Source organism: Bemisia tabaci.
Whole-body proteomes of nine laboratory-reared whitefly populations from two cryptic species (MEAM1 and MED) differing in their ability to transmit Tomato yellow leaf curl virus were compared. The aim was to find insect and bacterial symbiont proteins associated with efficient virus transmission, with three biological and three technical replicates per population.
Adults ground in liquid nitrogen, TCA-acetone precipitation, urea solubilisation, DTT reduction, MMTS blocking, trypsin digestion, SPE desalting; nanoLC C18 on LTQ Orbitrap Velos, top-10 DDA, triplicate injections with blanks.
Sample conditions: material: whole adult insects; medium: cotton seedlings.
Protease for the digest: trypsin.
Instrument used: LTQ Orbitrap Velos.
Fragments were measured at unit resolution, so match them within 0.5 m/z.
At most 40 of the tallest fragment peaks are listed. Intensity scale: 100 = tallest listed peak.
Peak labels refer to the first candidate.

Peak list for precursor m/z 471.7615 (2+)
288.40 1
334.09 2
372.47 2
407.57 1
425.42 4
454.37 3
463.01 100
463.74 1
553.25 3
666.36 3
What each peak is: 425.42 -> y3, 553.25 -> y4, 666.36 -> y5, 372.47 -> b3-H2O, 463.01 -> precursor-H2O^2+
Sequence: EFLQHIR (very high)
Calculated monoisotopic mass: 941.5083 Da
Matched intensity: 93%
Backbone bonds with an ion: 3 of 6
Species: Bemisia tabaci
Precursor neutral mass: 941.508 Da